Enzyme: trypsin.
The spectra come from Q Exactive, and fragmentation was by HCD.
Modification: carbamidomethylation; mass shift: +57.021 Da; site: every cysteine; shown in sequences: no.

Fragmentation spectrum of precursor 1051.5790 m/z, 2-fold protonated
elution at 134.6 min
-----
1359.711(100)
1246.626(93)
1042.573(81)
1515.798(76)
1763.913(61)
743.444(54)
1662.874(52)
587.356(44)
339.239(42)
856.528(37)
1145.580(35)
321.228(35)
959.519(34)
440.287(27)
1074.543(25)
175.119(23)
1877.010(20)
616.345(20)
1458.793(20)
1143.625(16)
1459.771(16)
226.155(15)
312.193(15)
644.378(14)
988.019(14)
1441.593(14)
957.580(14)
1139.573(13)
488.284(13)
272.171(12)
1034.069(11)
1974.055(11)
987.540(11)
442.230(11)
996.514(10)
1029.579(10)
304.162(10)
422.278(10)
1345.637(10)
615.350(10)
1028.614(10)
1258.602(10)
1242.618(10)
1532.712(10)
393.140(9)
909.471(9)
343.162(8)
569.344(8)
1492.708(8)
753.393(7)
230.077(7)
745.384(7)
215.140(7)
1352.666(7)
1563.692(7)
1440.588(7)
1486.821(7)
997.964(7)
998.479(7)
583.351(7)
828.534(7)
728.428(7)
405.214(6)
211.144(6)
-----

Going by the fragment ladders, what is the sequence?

The precursor m/z of 1051.5790 at charge 2+ translates to a neutral mass of 2101.143 Da.

Stepping through the y ions from the C-terminus, beginning from water plus a proton (19.018):
y1 175.119: +156.101 = R
y2 304.162: +129.043 = E
y4 488.284: +184.122 = tentatively A + L/I, order unknown
y5 616.345: +128.061 = Q
y6 745.384: +129.039 = E
y8 959.519: +214.135 = tentatively L/I + T, order unknown
y9 1074.543: +115.024 = D
y10 1145.580: +71.037 = A
y11 1246.626: +101.046 = T
y12 1359.711: +113.085 = L/I
y13 1458.793: +99.082 = V
y14 1515.798: +57.005 = G
y15 1662.874: +147.076 = F
y16 1763.913: +101.039 = T
y17 1877.010: +113.097 = L/I
y18 1974.055: +97.045 = P
MH+ - last y ion: 128.10 = K

b ladder from the N-terminus, baseline proton = 1.007:
b2 226.155: +225.148 = tentatively K + P, order unknown
b3 339.239: +113.084 = L/I
b4 440.287: +101.048 = T
b5 587.356: +147.069 = F
b6 644.378: +57.022 = G
b7 743.444: +99.066 = V
b8 856.528: +113.084 = L/I
b9 957.580: +101.052 = T
b10 1028.614: +71.034 = A
b11 1143.625: +115.011 = D

Combined: KPLTFGVLTAD(214.135 Da)EQ(184.122 Da)ER. These steps give only the mass of each gap. Any L could be I.

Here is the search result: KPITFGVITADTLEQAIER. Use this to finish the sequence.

The gap of 214.135 is TL, calculated 214.132.
The gap of 184.122 is AI, calculated 184.121.
Whole peptide: calculated 2101.142 Da, measured 2101.143.

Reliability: 0.99
Labelled peaks: [(175.12, "y1"), (304.16, "y2"), (488.28, "y4"), (616.35, "y5"), (745.38, "y6"), (959.52, "y8"), (1074.54, "y9"), (1145.58, "y10"), (1246.63, "y11"), (1359.71, "y12"), (1458.79, "y13"), (1515.80, "y14"), (1662.87, "y15"), (1763.91, "y16"), (1877.01, "y17"), (1974.06, "y18"), (987.54, "y18++"), (226.16, "b2"), (339.24, "b3"), (440.29, "b4"), (587.36, "b5"), (644.38, "b6"), (743.44, "b7"), (856.53, "b8"), (957.58, "b9"), (1028.61, "b10"), (1143.63, "b11"), (1486.82, "b14"), (321.23, "b3-H2O"), (422.28, "b4-H2O"), (569.34, "b5-H2O"), (828.53, "a8"), (1042.57, "p-H2O++"), (211.14, "PI internal"), (215.14, "IT internal"), (312.19, "PIT internal"), (405.21, "TFGV internal"), (442.23, "LEQA internal"), (615.35, "PITFGV internal")]